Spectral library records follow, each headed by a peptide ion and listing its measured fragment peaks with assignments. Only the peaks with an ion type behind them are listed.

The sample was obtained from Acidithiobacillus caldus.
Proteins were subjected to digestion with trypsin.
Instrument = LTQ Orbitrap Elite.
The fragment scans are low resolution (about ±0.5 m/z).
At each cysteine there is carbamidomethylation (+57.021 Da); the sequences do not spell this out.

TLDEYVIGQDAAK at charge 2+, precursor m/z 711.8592
404.21 ... 57 <y4>
459.24 ... 63 <b4>
532.30 ... 143 <y5>
589.30 ... 1000 <y6>
590.30 ... 149 <y6 isotope>
604.32 ... 288 <b5-18>
702.41 ... 770 <y7>
702.90 ... 133 <precursor-18(2+)>
721.40 ... 125 <b6>
801.49 ... 385 <y8>
802.51 ... 162 <y8 isotope>
816.46 ... 307 <b7-18>
834.45 ... 295 <b7>
964.50 ... 142 <y9>
1019.45 ... 65 <b9>
1075.59 ... 249 <y10-18>
1205.59 ... 73 <b11>
1208.65 ... 172 <y11>
Estimated confidence: 0.99

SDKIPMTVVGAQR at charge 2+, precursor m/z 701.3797
313.14 ... 27 <b3-18>
331.19 ... 62 <b3>
365.78 ... 28 <y7(2+)>
416.29 ... 34 <a4>
426.31 ... 132 <b4-18>
431.28 ... 24 <y4>
444.31 ... 438 <b4>
445.30 ... 69 <b4 isotope>
479.84 ... 21 <y9(2+)>
514.80 ... 59 <b10(2+)>
530.40 ... 27 <y5>
536.35 ... 24 <y10(2+)>
600.43 ... 40 <y11(2+)>
658.34 ... 168 <y12(2+)>
692.43 ... 171 <precursor-18(2+)>
730.49 ... 49 <y7>
773.44 ... 14 <b7>
872.55 ... 19 <b8>
873.52 ... 11 <b8 isotope>
958.62 ... 1000 <y9>
959.61 ... 450 <y9 isotope>
1010.63 ... 22 <b10-18>
1011.56 ... 46 <b10-17>
1012.58 ... 35 <b10-17 isotope>
1028.62 ... 21 <b10>
Estimated confidence: 0.99